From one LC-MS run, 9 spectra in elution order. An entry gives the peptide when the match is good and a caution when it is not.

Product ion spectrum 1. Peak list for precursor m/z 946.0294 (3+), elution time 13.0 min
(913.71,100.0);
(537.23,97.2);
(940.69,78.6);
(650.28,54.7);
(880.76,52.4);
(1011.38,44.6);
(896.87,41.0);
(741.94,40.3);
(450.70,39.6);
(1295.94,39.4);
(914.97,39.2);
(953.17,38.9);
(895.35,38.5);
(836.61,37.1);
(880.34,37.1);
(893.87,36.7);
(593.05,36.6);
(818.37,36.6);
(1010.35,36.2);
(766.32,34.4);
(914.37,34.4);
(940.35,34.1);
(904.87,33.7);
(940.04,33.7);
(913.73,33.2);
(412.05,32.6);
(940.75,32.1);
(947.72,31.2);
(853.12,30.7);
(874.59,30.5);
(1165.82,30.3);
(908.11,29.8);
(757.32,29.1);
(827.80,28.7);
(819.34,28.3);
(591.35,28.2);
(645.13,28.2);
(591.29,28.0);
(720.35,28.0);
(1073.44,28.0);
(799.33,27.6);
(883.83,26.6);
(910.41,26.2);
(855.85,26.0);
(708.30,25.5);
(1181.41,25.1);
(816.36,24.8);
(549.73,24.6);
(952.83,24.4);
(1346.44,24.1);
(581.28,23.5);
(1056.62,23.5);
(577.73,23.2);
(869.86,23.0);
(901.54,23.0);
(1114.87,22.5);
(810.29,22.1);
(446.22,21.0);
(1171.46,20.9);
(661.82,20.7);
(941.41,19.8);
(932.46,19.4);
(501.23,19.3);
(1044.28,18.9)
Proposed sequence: NDRDQHTDSTQSANS[+79.9663]S[+79.9663]PDEDTEVK [toss-up] / NDRDQHTDSTQS[+79.9663]ANSS[+79.9663]PDEDTEVK [long shot] / NDRDQHTDSTQS[+79.9663]ANS[+79.9663]SPDEDTEVK [long shot]
Fragment ions for the leading candidate:
| m/z | ion |
|---|---|
| 501.23 | y9-H3PO4²⁺ |
| 591.29 | y5 |
| 720.35 | y6 |
| 766.32 | b6 |
| 940.35 | prec-NH3³⁺ |
| 940.69 | prec-NH3³⁺ iso1 |
| 952.83 | b16²⁺ |
| 1114.87 | b19-NH3²⁺ |
| 1295.94 | b22²⁺ |

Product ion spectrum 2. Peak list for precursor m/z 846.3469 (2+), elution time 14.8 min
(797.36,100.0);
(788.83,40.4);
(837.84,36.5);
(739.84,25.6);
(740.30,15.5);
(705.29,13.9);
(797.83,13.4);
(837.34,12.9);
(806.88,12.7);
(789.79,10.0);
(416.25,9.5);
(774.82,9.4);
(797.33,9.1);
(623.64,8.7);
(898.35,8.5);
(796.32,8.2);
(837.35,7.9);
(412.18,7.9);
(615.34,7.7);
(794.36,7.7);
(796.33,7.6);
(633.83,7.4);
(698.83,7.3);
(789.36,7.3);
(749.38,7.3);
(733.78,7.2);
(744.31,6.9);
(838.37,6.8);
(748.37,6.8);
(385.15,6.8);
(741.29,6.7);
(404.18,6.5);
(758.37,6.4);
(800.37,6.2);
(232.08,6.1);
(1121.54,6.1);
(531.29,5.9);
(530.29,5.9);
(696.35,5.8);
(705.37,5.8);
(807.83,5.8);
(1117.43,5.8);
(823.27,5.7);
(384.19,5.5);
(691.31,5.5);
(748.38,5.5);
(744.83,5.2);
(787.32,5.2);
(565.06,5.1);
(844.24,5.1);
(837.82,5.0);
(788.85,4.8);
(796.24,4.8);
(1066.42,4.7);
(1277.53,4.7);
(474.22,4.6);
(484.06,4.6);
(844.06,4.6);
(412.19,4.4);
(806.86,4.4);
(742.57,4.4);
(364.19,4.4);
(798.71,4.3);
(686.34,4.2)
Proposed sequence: DPAGAYRS[+79.9663]PS[+79.9663]PQGTK [likely] / DPAGAY[+79.9663]RSPS[+79.9663]PQGTK [long shot]
Species: Homo sapiens
Fragment ions for the leading candidate:
| m/z | ion |
|---|---|
| 412.18 | b5 |
| 530.29 | y5 |
| 691.31 | y13-H3PO4²⁺ |
| 739.84 | y14-H3PO4²⁺ |
| 740.30 | y13²⁺ |
| 788.83 | y14²⁺ |
| 794.36 | y7 |
| 797.36 | prec-H3PO4²⁺ |
| 800.37 | b8-H3PO4 |
| 837.34 | prec-H2O²⁺ |
| 837.84 | prec-NH3²⁺ |
| 898.35 | b8 |
| 1117.43 | y9 |

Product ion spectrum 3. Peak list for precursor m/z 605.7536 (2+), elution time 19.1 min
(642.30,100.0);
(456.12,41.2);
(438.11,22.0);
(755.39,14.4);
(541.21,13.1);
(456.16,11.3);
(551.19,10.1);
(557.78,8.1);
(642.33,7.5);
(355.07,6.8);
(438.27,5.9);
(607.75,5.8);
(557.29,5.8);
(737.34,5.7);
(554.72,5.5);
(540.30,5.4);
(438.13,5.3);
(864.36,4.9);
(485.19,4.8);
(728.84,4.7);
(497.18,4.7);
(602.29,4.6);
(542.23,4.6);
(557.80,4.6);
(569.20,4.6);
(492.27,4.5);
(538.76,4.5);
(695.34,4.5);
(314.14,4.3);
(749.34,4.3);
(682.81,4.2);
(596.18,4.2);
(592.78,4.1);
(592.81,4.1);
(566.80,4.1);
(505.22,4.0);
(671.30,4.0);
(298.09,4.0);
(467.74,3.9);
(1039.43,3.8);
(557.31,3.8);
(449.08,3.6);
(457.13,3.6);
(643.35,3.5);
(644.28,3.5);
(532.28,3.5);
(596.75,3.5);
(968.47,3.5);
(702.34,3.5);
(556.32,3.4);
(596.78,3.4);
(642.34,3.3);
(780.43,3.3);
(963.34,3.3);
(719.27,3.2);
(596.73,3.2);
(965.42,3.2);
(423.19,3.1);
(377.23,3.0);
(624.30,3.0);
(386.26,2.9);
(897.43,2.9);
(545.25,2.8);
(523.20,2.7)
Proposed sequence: [-17.0265]-QY[+79.9663]TIPC[+57.0215]HTK [near certain]
Calculated monoisotopic mass: 1209.4890 Da
Share of listed intensity explained: 50%
Species: Homo sapiens
Fragment ions:
| m/z | ion |
|---|---|
| 355.07 | b2 |
| 438.11 | b3-H2O |
| 456.12 | b3 |
| 541.21 | a4 |
| 545.25 | y4 |
| 551.19 | b4-H2O |
| 569.20 | b4 |
| 596.75 | prec-H2O²⁺ |
| 624.30 | y5-H2O |
| 642.30 | y5 |
| 755.39 | y6 |
| 963.34 | b7 |

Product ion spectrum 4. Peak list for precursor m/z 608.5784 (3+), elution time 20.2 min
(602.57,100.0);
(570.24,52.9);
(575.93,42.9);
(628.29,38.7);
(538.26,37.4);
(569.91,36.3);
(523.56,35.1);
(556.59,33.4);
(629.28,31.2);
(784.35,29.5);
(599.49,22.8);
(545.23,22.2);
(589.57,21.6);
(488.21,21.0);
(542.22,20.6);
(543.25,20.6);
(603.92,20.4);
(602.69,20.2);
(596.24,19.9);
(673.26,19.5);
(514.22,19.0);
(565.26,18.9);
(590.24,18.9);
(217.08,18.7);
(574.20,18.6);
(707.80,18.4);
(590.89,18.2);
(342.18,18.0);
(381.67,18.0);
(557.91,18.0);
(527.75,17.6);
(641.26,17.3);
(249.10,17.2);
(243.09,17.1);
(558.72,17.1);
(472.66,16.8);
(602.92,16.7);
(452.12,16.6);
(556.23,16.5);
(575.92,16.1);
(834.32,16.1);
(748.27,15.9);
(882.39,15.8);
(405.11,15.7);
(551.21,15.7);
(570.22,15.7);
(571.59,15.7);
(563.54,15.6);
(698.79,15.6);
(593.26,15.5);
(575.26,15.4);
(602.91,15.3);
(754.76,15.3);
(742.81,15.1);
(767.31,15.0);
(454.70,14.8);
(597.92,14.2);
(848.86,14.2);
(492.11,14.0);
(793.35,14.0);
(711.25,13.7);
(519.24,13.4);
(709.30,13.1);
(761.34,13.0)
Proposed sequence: GTDS[+79.9663]QAMEEEKPEGHV [toss-up] / GT[+79.9663]DSQAMEEEKPEGHV [long shot]
Species: Homo sapiens
Fragment ions for the leading candidate:
| m/z | ion |
|---|---|
| 538.26 | y5 |
| 542.22 | b6-H3PO4 |
| 575.92 | prec-H3PO4³⁺ |
| 589.57 | y15³⁺ |
| 602.57 | prec-H2O³⁺ |
| 602.91 | prec-NH3³⁺ |
| 628.29 | y11²⁺ |
| 673.26 | b7-H3PO4 |
| 707.80 | b13-H3PO4²⁺ |
| 748.27 | b13-NH3²⁺ |
| 767.31 | y13-NH3²⁺ |
| 784.35 | y14-H3PO4²⁺ |

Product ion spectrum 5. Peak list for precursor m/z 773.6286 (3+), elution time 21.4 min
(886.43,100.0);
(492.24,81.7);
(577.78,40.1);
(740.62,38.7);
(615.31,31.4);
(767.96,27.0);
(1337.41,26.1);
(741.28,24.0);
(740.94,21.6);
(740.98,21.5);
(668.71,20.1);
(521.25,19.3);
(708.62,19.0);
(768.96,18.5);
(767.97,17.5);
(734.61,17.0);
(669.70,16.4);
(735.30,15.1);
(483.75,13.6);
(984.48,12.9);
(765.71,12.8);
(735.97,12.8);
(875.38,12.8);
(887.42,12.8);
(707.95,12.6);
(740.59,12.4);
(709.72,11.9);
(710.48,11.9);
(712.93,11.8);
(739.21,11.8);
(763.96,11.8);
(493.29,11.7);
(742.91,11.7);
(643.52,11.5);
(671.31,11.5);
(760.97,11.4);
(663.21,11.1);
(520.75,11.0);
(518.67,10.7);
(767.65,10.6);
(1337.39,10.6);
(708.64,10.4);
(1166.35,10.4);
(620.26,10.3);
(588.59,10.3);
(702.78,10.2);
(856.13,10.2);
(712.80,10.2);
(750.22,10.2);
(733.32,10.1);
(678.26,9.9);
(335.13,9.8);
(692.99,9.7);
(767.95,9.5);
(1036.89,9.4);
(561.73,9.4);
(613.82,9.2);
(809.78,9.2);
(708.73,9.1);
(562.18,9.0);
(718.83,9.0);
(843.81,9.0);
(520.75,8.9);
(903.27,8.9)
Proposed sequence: T[+79.9663]EARSS[+79.9663]DEENGPPSSPDLDR [long shot] / TEARS[+79.9663]S[+79.9663]DEENGPPSSPDLDR [long shot] / T[+79.9663]EARS[+79.9663]SDEENGPPSSPDLDR [long shot]
Species: Homo sapiens
Fragment ions for the leading candidate:
| m/z | ion |
|---|---|
| 492.24 | y9²⁺ |
| 520.75 | y10²⁺ |
| 577.78 | y11²⁺ |
| 615.31 | y5 |
| 668.71 | b11²⁺ |
| 708.73 | b12-NH3²⁺ |
| 740.98 | prec-H3PO4³⁺ |
| 767.95 | prec-NH3³⁺ |
| 886.43 | y8 |

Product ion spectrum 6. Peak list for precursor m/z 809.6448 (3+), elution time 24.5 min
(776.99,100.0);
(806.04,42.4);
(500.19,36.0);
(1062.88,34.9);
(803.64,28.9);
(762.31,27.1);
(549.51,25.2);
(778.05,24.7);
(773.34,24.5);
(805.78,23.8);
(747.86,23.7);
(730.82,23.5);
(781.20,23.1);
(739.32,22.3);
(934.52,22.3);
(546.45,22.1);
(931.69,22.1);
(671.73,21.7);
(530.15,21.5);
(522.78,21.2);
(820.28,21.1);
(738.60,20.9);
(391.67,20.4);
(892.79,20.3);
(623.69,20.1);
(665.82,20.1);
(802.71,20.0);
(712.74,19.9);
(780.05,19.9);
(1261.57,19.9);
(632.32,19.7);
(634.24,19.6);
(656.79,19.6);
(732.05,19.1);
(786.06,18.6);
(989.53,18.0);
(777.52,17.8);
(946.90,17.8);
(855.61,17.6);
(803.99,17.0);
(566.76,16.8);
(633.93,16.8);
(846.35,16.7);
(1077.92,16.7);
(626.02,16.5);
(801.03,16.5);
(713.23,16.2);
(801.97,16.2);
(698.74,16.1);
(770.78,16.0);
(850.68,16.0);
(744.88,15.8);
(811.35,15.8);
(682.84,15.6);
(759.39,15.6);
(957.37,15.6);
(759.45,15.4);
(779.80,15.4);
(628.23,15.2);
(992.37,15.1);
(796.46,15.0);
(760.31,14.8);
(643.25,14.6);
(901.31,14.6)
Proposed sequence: RKTSS[+79.9663]DDES[+79.9663]EEDEDDLLQR [long shot] / RKTS[+79.9663]SDDES[+79.9663]EEDEDDLLQR [long shot] / RKTS[+79.9663]S[+79.9663]DDESEEDEDDLLQR [long shot] / RKT[+79.9663]SSDDES[+79.9663]EEDEDDLLQR [long shot]
Fragment ions for the leading candidate:
| m/z | ion |
|---|---|
| 500.19 | b8²⁺ |
| 566.76 | y9²⁺ |
| 712.74 | b11²⁺ |
| 759.39 | y6 |
| 770.78 | y12-NH3²⁺ |
| 776.99 | prec-H3PO4³⁺ |
| 803.64 | prec-H2O³⁺ |
| 957.37 | b16-H3PO4²⁺ |
| 1062.88 | b17²⁺ |
| 1077.92 | b18-H3PO4²⁺ |
| 1261.57 | y10 |

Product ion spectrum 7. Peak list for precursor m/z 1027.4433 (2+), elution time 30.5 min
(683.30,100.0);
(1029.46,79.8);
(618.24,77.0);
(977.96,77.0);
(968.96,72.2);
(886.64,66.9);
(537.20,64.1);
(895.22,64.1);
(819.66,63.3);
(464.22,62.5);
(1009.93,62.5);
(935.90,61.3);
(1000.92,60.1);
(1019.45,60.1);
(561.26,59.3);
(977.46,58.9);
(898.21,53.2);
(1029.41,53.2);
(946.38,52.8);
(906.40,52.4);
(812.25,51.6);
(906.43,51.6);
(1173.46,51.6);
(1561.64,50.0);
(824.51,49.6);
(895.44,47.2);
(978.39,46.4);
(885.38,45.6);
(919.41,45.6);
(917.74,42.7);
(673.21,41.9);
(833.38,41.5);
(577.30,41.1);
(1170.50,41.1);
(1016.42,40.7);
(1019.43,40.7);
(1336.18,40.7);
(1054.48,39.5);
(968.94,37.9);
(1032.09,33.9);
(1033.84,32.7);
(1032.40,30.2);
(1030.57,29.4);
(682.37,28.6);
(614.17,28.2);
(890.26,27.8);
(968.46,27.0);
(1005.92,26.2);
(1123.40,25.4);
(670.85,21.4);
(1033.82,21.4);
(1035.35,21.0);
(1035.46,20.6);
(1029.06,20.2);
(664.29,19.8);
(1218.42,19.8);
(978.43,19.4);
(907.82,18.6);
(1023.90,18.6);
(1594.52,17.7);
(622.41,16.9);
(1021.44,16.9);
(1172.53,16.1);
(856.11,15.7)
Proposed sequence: LEYNYNSHNVY[+79.9663]IMADK [likely] / LEYNYNS[+79.9663]HNVYIMADK [long shot]
Species: Aequorea victoria
Fragment ions for the leading candidate:
| m/z | ion |
|---|---|
| 464.22 | y4 |
| 577.30 | y5 |
| 683.30 | b5 |
| 919.41 | y7 |
| 978.43 | prec-H3PO4²⁺ |
| 1016.42 | y8-NH3 |
| 1021.44 | b8 |
| 1170.50 | y9 |

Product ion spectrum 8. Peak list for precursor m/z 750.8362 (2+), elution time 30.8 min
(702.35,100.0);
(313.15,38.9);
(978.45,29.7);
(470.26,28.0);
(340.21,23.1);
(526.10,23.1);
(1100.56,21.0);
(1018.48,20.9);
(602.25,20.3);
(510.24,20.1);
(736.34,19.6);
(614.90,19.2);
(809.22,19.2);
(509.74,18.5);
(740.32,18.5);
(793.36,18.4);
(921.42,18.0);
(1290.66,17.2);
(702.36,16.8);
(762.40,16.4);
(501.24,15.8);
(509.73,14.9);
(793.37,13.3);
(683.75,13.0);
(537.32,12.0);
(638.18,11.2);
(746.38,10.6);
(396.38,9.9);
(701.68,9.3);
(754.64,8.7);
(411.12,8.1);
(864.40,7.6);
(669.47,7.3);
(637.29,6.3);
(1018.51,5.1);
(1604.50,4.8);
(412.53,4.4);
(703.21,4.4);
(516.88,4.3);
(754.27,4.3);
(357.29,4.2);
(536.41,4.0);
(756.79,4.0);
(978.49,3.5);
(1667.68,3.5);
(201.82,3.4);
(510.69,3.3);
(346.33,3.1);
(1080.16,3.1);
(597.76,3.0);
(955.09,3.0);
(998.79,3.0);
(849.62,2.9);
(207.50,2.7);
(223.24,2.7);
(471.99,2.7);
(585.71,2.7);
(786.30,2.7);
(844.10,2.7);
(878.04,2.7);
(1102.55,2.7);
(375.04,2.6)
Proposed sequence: [-17.0265]-QLEEPGAGTPS[+79.9663]PVR [likely] / [-17.0265]-QLEEPGAGT[+79.9663]PSPVR [long shot]
Fragment ions for the leading candidate:
| m/z | ion |
|---|---|
| 509.74 | y10²⁺ |
| 510.24 | y10²⁺ iso1 |
| 537.32 | y5-H3PO4 |
| 637.29 | b6 |
| 736.34 | y6 |
| 793.36 | y7 |
| 864.40 | y8 |
| 921.42 | y9 |
| 1018.48 | y10 |

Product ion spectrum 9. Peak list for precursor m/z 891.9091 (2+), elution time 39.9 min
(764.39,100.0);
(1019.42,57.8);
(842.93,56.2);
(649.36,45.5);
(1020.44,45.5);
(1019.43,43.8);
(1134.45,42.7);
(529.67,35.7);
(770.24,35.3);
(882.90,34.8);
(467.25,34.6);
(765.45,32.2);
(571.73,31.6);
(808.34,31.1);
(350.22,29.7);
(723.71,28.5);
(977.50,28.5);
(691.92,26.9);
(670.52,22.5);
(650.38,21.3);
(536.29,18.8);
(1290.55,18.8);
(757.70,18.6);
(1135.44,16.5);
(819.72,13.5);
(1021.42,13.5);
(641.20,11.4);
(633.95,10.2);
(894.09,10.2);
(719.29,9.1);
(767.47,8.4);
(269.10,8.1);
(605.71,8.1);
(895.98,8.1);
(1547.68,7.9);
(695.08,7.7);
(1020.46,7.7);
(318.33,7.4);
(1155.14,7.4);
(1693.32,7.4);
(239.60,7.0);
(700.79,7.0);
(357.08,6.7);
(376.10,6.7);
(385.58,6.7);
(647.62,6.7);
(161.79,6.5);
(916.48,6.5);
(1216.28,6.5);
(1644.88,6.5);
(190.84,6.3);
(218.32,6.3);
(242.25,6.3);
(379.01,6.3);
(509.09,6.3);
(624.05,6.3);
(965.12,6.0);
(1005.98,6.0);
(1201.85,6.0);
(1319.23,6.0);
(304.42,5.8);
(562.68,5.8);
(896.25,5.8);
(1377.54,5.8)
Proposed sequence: HVLDALDPNAY[+79.9663]EAFK [very likely]
Calculated monoisotopic mass: 1781.8026 Da
Share of listed intensity explained: 37%
Species: Homo sapiens
Fragment ions:
| m/z | ion |
|---|---|
| 350.22 | b3 |
| 536.29 | b5 |
| 649.36 | b6 |
| 700.79 | b12-H2O²⁺ |
| 719.29 | y5-H2O |
| 764.39 | b7 |
| 808.34 | y6 |
| 842.93 | prec-H3PO4²⁺ |
| 882.90 | prec-H2O²⁺ |
| 1019.42 | y8 |
| 1134.45 | y9 |

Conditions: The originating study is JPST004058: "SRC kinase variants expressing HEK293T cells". The sample was sourced from Homo sapiens. Conditions of this sample: strain: HEK293T; material: cell lysate; extract: TiO2 phosphopeptide enrichment. Enzyme used for proteolysis: trypsin.